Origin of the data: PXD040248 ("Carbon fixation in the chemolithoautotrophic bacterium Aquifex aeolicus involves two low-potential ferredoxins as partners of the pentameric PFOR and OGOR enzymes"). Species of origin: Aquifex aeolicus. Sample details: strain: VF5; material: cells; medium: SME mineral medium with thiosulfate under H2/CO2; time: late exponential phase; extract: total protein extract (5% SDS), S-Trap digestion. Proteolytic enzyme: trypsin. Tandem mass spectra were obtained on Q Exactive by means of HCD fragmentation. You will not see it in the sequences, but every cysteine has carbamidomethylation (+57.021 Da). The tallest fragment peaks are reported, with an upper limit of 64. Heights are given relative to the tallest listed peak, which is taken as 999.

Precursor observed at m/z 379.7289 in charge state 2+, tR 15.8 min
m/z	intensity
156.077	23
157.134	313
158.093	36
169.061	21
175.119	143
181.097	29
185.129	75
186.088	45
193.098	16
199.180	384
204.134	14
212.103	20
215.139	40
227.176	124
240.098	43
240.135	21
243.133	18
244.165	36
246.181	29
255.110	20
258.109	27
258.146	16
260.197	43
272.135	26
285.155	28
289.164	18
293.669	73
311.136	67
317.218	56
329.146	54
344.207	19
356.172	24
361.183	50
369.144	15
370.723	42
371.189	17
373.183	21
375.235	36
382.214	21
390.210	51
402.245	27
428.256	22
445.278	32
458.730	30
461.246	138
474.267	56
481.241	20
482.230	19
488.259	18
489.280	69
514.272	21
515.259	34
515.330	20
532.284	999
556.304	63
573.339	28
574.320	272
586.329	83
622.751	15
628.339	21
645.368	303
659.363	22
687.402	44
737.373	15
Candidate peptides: {"IIAATNR": "50%", "ILAATNR": "50%"}
Leucine and isoleucine cannot be told apart here.
What each peak is (top candidate):
- 175.119: y1
- 289.164: y2
- 390.210: y3
- 461.246: y4
- 532.284: y5
- 645.368: y6
- 227.176: b2
- 158.093: y1-17
- 272.135: y2-17
- 373.183: y3-17
- 514.272: y5-18
- 515.259: y5-17
- 628.339: y6-17
- 199.180: a2
- 370.723: precursor-18^2+
- 157.134: internal-IA-28
- 185.129: internal-IA